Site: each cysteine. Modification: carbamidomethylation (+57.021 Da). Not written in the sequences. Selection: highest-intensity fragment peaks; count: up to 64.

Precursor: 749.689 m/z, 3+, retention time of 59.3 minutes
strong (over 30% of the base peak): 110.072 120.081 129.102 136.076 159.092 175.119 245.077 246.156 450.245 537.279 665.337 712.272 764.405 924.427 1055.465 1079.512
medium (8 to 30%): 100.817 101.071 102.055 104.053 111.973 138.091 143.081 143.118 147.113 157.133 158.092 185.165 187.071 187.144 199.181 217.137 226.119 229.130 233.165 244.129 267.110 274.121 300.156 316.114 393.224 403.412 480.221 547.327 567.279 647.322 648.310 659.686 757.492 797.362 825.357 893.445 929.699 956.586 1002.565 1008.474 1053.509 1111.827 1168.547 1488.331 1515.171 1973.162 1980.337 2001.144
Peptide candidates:
1. LCDEHGIVMIADEVQSGFAR [99%]
Backbone bonds with an ion: 15 of 19; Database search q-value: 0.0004; Residues the ladder does not order: L1-C2, D3-G6
Explained peaks:
101.07 Q immonium
102.06 E immonium
104.05 M immonium
110.07 H immonium
120.08 F immonium
158.09 y1-NH3
175.12 y1
187.07 internal AD
229.13 y2-NH3
245.08 internal DE
246.16 y2
267.11 internal EH
274.12 b2
300.16 internal IAD
316.11 internal ADE
393.22 y3
450.25 y4
537.28 y5
647.32 y6-H2O
648.31 y6-NH3
665.34 y6
712.27 b6
764.41 y7
797.36 a7
825.36 b7
893.45 y8
924.43 b8
1008.47 y9
1055.47 b9
1079.51 y10
1168.55 b10

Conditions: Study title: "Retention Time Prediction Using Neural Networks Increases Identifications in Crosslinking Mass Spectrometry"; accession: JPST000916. The sample under study is from Escherichia coli. Conditions of this sample: strain: K-12 BW25113; material: cell lysate (soluble high molecular weight proteome); treatment: crosslinked with disuccinimidyl suberate; extract: SEC fractions pooled, SCX and hSAX fractionation; fraction: SCX 18, hSAX 10. Protein cleavage by trypsin. Spectra were acquired on Q Exactive.